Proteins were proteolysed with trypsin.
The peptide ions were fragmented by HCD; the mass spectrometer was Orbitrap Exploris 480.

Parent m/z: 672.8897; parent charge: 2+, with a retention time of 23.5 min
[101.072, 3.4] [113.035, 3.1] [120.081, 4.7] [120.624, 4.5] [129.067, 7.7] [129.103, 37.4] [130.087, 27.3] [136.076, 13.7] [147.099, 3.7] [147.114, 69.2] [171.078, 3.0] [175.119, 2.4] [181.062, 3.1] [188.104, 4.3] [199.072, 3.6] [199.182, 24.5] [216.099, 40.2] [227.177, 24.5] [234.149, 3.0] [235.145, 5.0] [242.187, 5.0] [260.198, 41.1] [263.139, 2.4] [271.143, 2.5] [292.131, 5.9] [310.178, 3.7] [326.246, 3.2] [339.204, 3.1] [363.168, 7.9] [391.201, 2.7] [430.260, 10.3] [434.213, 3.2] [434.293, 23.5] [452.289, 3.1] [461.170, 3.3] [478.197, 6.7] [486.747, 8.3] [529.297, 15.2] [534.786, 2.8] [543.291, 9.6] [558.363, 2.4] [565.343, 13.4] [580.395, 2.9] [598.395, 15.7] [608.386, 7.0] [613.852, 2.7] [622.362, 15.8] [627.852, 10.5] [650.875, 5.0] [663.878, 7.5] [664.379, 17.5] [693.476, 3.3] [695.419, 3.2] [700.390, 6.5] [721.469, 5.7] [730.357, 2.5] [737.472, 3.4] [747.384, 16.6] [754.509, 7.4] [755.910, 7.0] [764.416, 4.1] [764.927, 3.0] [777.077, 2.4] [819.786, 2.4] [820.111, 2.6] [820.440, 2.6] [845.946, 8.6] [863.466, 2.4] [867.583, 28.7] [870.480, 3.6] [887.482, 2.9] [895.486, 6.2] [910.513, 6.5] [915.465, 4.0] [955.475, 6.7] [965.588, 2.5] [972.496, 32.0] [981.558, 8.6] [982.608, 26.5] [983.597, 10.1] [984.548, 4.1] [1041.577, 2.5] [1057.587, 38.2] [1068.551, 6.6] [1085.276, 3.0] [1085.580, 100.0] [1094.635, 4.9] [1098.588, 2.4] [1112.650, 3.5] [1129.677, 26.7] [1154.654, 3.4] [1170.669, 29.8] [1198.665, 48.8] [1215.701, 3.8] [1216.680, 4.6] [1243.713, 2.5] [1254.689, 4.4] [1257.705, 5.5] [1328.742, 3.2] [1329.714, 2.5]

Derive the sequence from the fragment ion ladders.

The precursor has m/z 672.8897 and charge 2+, which gives a neutral mass of 1343.765 Da.

y fragments, read from the C-terminus, starting with one water and one proton (19.018):
y1 147.114: +128.096 = K
y2 260.198: +113.084 = L/I
y 598.395: +338.197 = an open gap
y 867.583: +269.188 = a mass that would fit L/I + R
y 982.608: +115.025 = D
y 1129.677: +147.069 = F
y 1243.713: +114.036 = N
Last y ion to MH+: 101.06 = T

With a proton (1.007) as the starting point, the b ladder from the N-terminus reads:
b2 216.099: +215.092 = a mass that would fit N + T, or Q + S
b3 363.168: +147.069 = F
b4 478.197: +115.029 = D
b6 747.384: +269.187 = a mass that would fit L/I + R
b8 915.465: +168.081 = a mass that would fit A + P
b9 972.496: +57.031 = G
b10 1085.580: +113.084 = L/I
b11 1198.665: +113.085 = L/I
Beyond the last b ion, up to the whole peptide (MH+, less water): 128.10 = K

Partial sequence: TNFD{269.187}{168.081}GLLK. Each L may be isoleucine.

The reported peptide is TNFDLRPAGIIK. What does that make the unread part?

269.187: LR, 269.185 by calculation
168.081: PA, 168.090 by calculation
The whole peptide comes to 1343.756 Da, against 1343.765 measured.

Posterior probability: 0.99
Peak identities:
- y1 +K, 147.114
- y2 +I, 260.198
- y6, 598.395
- y8 +LR, 867.583
- y8++, 434.293
- y9 +D, 982.608
- y10 +F, 1129.677
- y10++, 565.343
- y11 +N, 1243.713
- y11++, 622.362
- b2 +TN, 216.099
- b3 +F, 363.168
- b4 +D, 478.197
- b6 +LR, 747.384
- b8 +PA, 915.465
- b9 +G, 972.496
- b9++, 486.747
- b10 +I, 1085.580
- b10++, 543.291
- b11 +I, 1198.665
- y1-H2O, 129.103
- y1-NH3, 130.087
- y2-H2O, 242.187
- y7-NH3, 737.472
- y9-NH3, 965.588
- y10-NH3, 1112.650
- y11-NH3++, 613.852
- b2-NH3, 199.072
- b4-NH3, 461.170
- b6-NH3, 730.357
- b9-NH3, 955.475
- b10-NH3, 1068.551
- b10-NH3++, 534.786
- a2, 188.104
- a8, 887.482
- a10, 1057.587
- a11, 1170.669
- precursor-H2O++, 663.878
- precursor-NH3++, 664.379
- internal AG-CO, 101.072
- internal AG, 129.067
- internal PAGI, 339.204
- internal PAGII, 452.289
- F immonium, 120.081
Another precursor seems to contribute: LLVYQAAYLASQHKPVSK, charge 3, m/z 672.72; its peaks: b2 227.177, b3 326.246, y5 558.363, y6 695.419, y8 910.513, y9 981.558, y10 1094.635, y11 1257.705, y12 1328.742